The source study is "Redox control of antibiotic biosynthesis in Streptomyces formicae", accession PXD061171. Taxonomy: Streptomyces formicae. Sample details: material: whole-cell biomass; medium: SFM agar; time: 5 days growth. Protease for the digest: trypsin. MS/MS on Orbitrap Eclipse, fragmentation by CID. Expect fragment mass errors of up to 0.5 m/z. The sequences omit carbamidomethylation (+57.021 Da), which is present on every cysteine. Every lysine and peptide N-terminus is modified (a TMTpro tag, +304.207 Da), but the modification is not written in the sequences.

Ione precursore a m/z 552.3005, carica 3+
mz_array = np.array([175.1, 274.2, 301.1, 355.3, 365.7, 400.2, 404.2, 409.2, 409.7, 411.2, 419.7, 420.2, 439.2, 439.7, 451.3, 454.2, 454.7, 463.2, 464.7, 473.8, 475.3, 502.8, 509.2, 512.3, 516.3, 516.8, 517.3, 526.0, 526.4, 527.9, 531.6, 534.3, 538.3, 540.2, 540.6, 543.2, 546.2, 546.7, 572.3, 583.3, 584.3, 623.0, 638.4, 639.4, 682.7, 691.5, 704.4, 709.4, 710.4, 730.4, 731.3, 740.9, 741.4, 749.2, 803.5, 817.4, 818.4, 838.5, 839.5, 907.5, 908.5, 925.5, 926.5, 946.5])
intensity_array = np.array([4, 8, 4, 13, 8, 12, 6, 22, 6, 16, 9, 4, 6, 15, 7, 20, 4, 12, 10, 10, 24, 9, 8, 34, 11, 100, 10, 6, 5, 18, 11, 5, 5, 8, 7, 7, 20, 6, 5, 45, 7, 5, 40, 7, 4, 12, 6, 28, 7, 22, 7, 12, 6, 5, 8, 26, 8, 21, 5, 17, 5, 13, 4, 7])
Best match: VAYAESFATHVR (high)
Modified residues: only the fixed ones
Chemical formula: C69[13C]7H116N18[15N]2O21
Precursor error: -0.2 ppm
Backbone bonds with an ion: 11 of 11
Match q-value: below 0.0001
Source protein: Uncharacterized protein (KY5_5137, A0A291QFD8)
Taxon: Streptomyces formicae
Neutral mass: 1653.880 Da
Residues the ladder does not order: none
Marked peaks: 175.1 [y1], 274.2 [y2], 411.2 [y3], 512.3 [y4], 583.3 [y5], 730.4 [y6], 365.7 [y6++], 817.4 [y7], 409.2 [y7++], 946.5 [y8], 473.8 [y8++], 509.2 [y9++], 404.2 [b1], 475.3 [b2], 638.4 [b3], 709.4 [b4], 838.5 [b5], 925.5 [b6], 463.2 [b6++], 572.3 [b8++], 623.0 [b9++], 740.9 [b11++], 400.2 [y7-H2O++], 464.7 [y8-H2O++], 907.5 [b6-H2O], 527.9 [b7-H2O++], 691.5 [b10++ or b4-H2O], 546.2 [parent-H2O+++], 584.3 [y5 13C], 639.4 [b3 13C], 710.4 [b4 13C], 731.3 [y6 13C], 818.4 [y7 13C], 839.5 [b5 13C], 908.5 [b6-H2O 13C], 926.5 [b6 13C]